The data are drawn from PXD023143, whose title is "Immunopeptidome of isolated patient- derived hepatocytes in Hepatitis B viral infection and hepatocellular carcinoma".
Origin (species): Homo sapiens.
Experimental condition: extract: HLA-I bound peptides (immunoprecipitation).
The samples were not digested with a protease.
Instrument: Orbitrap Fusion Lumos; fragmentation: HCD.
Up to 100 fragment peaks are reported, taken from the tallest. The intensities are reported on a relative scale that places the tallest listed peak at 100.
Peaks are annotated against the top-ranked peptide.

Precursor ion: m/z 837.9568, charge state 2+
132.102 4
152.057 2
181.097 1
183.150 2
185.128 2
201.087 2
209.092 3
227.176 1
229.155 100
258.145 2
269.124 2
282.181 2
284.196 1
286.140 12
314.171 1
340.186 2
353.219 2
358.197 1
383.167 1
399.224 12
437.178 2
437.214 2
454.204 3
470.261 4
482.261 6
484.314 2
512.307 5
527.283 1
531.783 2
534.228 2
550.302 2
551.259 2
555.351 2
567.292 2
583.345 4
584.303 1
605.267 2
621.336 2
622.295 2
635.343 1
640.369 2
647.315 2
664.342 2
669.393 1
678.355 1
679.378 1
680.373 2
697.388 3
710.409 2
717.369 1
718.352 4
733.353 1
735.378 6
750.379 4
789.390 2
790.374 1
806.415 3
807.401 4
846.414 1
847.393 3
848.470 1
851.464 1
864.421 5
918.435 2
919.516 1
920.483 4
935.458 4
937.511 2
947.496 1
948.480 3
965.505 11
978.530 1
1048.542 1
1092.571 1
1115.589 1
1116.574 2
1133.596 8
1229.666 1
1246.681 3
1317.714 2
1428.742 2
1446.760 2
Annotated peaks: y1 (132.102), int(IA) (185.128), int(AE) (201.087), int(IL) (227.176), y2 (229.155), a3 (258.145), int(PGN) (269.124), int(PAL) (282.181), int(GIL) (284.196), b3 (286.140), int(LAE) (314.171), y3-H2O (340.186), int(PALA) (353.219), y3 (358.197), b4 (399.224), int(PGNPA) (437.214), int(PALAE) (482.261), a5 (484.314), b5 (512.307), int(PGNPAL) (550.302), a6 (555.351), b6 (583.345), b7 (640.369), a8 (669.393), b8-H2O (679.378), b8 (697.388), y7 (710.409), b10 (851.464), a11 (937.511), b11-H2O (947.496), b11-NH3 (948.480), b11 (965.505), y10 (978.530), y12 (1092.571), b13-H2O (1115.589), b13-NH3 (1116.574), b13 (1133.596), b14 (1246.681), b15 (1317.714), b16-H2O (1428.742), b16 (1446.760)
Proposed peptide: DGILIAGGPGNPALAEPL
Assignment confidence: almost certain, 99%
Mods: none; Molecular formula: C75H123N19O24; Monoisotopic mass: 1673.8988 Da; Precursor mass error: +0.1 ppm; Share of listed intensity explained: 69%; From protein: Carbamoyl-phosphate synthase [ammonia], mitochondrial (CPS1, P31327); Location: 257-274; Organism: Homo sapiens; Observed mass: 1673.899 Da